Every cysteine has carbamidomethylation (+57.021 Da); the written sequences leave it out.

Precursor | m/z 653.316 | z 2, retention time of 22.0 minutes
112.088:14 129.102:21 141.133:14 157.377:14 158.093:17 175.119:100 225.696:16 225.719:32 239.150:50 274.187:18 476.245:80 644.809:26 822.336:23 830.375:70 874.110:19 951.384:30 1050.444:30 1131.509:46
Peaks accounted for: y1 +R 175.119, y4 +VSD 476.245, y7 +ACD 822.336, y8 +E 951.384, y9 +V 1050.444, b7 830.375, b10 +VSD 1131.509, y1-NH3 158.093, b2-NH3 239.150, precursor-NH3²⁺ 644.809, immonium R-NH3 112.088
Shortlist:
1) VRVEACDVSDR (confidence 99%)
Modifications: only the fixed ones | Calculated mass: 1304.6143 Da | Share of listed intensity explained: 78% | Bond coverage: 5 of 10 | Measured neutral mass: 1304.617 Da | Order taken from the database: V1-R2, A5-D7, V8-D10

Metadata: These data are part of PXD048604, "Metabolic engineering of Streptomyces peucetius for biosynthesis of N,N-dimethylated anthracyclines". Source organism: Streptomyces peucetius subsp. caesius. Proteins were cut into peptides with trypsin. Spectra were acquired by HCD fragmentation; the instrument was Q Exactive HF.